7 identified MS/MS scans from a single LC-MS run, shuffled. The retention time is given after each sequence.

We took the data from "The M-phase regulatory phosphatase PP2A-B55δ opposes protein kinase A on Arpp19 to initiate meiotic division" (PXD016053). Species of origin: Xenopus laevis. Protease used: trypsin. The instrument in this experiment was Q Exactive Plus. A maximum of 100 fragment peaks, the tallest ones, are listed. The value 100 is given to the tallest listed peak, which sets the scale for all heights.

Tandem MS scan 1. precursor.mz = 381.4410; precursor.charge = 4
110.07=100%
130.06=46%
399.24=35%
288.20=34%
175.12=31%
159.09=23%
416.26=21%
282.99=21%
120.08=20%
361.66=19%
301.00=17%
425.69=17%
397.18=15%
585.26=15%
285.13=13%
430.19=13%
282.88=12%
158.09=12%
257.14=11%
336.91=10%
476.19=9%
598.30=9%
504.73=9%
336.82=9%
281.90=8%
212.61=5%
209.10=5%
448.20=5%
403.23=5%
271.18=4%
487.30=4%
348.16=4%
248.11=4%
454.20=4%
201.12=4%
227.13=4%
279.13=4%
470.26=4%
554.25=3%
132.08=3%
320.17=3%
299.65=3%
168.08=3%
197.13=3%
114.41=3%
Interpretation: HFYHHAGWAQLR - confident
Marked peaks:
  110.07 immonium H
  399.24 y3-NH3
  288.20 y2
  175.12 y1
  159.09 immonium W
  416.26 y3
  120.08 immonium F
  361.66 b5++
  425.69 b7++
  397.18 b6++
  585.26 b4
  285.13 b2
  430.19 b3-H2O
  158.09 y1-NH3
  257.14 a2
  209.10 int. HA
  448.20 b3
  271.18 y2-NH3
  487.30 y4
  554.25 b9++
tR = 22.1 min

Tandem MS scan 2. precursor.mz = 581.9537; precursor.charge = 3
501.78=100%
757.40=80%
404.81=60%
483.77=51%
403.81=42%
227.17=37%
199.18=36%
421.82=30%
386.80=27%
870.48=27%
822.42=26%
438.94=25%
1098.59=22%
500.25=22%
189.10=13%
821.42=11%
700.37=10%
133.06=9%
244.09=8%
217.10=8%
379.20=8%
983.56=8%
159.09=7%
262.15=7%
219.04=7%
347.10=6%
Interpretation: ICDQWDLLGSLTHSR - confident
Marked peaks:
  757.40 y7
  483.77 y9-NH3++
  870.48 y8
  1098.59 y10
  500.25 y4
  189.10 a2
  700.37 y6
  217.10 b2
  379.20 y7++
  983.56 y9
  159.09 immonium W
  262.15 y2
  347.10 int. CDQ
tR = 58.8 min

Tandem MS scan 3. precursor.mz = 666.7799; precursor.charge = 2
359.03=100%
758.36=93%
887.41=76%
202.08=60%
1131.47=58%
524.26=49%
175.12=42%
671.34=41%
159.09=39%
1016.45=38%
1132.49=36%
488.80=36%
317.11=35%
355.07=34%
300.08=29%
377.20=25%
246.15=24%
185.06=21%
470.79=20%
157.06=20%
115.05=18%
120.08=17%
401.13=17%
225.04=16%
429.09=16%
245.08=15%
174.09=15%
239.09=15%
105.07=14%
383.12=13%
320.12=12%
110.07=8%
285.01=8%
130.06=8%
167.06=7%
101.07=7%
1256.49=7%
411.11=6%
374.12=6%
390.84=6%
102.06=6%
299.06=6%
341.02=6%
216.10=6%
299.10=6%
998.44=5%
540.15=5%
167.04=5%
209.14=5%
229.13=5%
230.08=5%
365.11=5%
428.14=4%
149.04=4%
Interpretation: SNDEESFFMAR - confident
Marked peaks:
  758.36 y6
  887.41 y7
  202.08 b2
  1131.47 y9
  524.26 y4
  175.12 y1
  671.34 y5
  1016.45 y8
  317.11 b3
  300.08 b3-NH3
  377.20 y3
  246.15 y2
  185.06 b2-NH3
  120.08 immonium F
  245.08 int. DE
  174.09 a2
  374.12 int. DEE
  102.06 immonium E
  299.10 b3-H2O
  998.44 y8-H2O
  229.13 y2-NH3
  230.08 int. ND
  428.14 b4-H2O
tR = 42.5 min

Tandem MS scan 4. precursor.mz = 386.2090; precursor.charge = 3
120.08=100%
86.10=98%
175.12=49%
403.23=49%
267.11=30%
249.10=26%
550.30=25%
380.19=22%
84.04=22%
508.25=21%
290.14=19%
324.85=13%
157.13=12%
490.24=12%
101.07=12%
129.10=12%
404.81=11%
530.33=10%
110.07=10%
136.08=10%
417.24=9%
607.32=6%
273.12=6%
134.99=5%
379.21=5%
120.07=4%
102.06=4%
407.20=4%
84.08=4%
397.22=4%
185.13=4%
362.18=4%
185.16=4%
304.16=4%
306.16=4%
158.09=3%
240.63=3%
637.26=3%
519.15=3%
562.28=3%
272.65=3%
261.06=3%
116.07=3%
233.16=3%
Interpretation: EHIQVFIDR - confident
Marked peaks:
  120.08 immonium F
  86.10 immonium L/I
  175.12 y1
  403.23 y3
  267.11 b2
  249.10 b2-H2O
  550.30 y4
  380.19 b3
  84.04 immonium E-H2O
  508.25 b4
  290.14 y2
  490.24 b4-H2O
  101.07 immonium Q
  110.07 immonium H
  607.32 b5
  273.12 y2-NH3
  379.21 int. HIQ
  102.06 a1
  362.18 b3-H2O
  304.16 b5++
  158.09 y1-NH3
tR = 39.3 min

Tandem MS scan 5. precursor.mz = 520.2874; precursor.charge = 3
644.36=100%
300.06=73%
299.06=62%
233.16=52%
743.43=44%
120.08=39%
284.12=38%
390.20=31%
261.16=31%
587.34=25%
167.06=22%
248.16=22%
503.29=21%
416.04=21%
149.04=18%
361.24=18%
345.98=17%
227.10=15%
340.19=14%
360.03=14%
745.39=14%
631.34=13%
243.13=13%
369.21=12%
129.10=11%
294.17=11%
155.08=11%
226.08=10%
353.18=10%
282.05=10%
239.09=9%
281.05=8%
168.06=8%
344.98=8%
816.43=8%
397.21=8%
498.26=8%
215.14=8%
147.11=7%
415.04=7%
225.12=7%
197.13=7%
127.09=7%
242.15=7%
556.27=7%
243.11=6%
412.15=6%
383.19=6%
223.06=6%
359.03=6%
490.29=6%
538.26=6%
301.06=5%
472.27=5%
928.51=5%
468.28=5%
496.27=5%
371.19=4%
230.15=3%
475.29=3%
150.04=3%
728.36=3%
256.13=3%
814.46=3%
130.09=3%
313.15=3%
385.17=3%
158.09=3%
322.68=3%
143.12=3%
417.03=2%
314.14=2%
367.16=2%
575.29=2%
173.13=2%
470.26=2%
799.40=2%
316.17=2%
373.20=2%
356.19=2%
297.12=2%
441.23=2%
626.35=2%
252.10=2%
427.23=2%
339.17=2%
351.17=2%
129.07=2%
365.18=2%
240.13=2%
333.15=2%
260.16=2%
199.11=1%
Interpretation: FIELQNAVGPEITK - confident
Marked peaks:
  644.36 y6
  233.16 a2
  743.43 y7
  120.08 immonium F
  284.12 int. GPE
  390.20 b3
  261.16 b2
  587.34 y5
  248.16 y2
  503.29 b4
  361.24 y3
  227.10 int. PE
  340.19 int. PEI
  745.39 b6
  631.34 b5
  243.13 int. IE
  129.10 y1-H2O
  294.17 y5++
  155.08 int. GP
  816.43 b7
  397.21 int. GPEI
  215.14 int. IT
  147.11 y1
  225.12 int. IE-H2O
  197.13 int. IT-H2O
  127.09 int. GP-CO
  242.15 int. LQ
  243.11 int. QN
  383.19 int. VGPE
  490.29 y4
  472.27 y4-H2O
  928.51 y9
  230.15 y2-H2O
  475.29 a4
  728.36 b6-NH3
  814.46 y8
  130.09 y1-NH3
  322.68 y6++
  314.14 int. QNA
  799.40 b7-NH3
  356.19 int. LQN
  626.35 y6-H2O
  427.23 int. LQNA
  199.11 int. PE-CO
tR = 47.5 min

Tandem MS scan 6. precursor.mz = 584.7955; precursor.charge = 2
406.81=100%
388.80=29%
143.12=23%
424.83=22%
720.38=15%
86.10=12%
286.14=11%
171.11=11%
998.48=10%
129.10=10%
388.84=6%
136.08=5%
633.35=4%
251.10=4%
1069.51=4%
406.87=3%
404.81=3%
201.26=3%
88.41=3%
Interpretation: VADYSGQITSK - confident
Marked peaks:
  143.12 a2
  720.38 y7
  86.10 immonium L/I
  286.14 b3
  171.11 b2
  998.48 y9
  129.10 y1-H2O
  136.08 immonium Y
  633.35 y6
  1069.51 y10
tR = 21.1 min

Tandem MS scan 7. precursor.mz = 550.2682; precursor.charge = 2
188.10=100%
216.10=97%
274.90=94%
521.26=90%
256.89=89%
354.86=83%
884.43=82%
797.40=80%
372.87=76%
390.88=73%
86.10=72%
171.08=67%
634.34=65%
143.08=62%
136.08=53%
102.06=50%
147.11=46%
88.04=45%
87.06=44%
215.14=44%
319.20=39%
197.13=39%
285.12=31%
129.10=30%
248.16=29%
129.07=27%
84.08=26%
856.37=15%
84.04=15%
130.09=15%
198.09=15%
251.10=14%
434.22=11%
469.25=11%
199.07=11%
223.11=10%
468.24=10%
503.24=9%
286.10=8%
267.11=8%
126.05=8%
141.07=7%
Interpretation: NTSYISDATK - confident
Marked peaks:
  188.10 a2
  216.10 b2
  521.26 y5
  884.43 y8
  797.40 y7
  86.10 immonium L/I
  634.34 y6
  136.08 immonium Y
  147.11 y1
  88.04 immonium D
  87.06 a1
  319.20 y3
  285.12 b3-H2O
  129.10 y1-H2O
  248.16 y2
  84.08 immonium K-NH3
  130.09 y1-NH3
  198.09 b2-H2O
  251.10 int. SY
  434.22 y4
  199.07 b2-NH3
  223.11 int. SY-CO
  503.24 y5-H2O
  286.10 b3-NH3
tR = 17.5 min